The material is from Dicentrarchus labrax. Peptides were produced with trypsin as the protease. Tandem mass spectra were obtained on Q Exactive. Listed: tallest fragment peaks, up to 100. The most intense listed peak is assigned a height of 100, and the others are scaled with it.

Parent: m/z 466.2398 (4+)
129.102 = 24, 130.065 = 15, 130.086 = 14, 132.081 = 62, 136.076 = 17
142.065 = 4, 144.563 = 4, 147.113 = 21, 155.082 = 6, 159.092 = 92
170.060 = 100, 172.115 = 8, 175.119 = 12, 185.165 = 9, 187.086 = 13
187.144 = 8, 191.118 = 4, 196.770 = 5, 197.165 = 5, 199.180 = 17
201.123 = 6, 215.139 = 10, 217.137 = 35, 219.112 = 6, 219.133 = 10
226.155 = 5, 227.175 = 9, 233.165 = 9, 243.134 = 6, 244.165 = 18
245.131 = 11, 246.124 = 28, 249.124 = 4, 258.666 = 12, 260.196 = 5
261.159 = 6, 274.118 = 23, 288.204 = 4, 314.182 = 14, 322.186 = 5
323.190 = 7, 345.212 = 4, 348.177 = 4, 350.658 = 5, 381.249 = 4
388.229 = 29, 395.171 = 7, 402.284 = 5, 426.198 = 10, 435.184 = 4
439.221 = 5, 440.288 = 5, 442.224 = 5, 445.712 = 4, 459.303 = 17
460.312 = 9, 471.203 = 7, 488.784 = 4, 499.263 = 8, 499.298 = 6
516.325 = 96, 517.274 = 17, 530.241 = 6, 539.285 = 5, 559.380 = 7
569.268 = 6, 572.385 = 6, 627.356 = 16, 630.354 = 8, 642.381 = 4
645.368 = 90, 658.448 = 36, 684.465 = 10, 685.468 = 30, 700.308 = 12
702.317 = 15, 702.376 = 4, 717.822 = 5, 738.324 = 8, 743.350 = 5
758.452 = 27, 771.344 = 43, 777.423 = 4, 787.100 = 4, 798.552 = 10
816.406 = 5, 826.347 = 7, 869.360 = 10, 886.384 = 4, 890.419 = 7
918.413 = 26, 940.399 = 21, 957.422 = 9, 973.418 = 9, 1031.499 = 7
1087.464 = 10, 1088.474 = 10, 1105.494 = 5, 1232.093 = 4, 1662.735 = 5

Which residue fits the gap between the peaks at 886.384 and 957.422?
Difference 71.038, in line with alanine (A) (residue mass 71.037).

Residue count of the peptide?
16 residues in total.

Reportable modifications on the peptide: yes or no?
None.

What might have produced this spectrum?
- WPDREAMAFLEGGVRK (prob. 99%)

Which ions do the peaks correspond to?
m/z 147.113: y1
m/z 402.284: y3
m/z 459.303: y4
m/z 516.325: y5
m/z 258.666: y5 2+
m/z 645.368: y6
m/z 323.190: y6 2+
m/z 758.452: y7
m/z 488.784: y9 2+
m/z 886.384: b7
m/z 957.422: b8
m/z 702.317: b12 2+
m/z 129.102: y1-H2O
m/z 130.086: y1-NH3
m/z 499.298: y5-NH3
m/z 627.356: y6-H2O
m/z 314.182: y6-H2O 2+
m/z 738.324: b6-NH3
m/z 869.360: b7-NH3
m/z 435.184: b7-NH3 2+
m/z 940.399: b8-NH3
m/z 1087.464: b9-NH3
m/z 569.268: internal PDREA
m/z 700.308: internal PDREAM
m/z 159.092: immonium W
m/z 1088.474: b9-NH3 M+1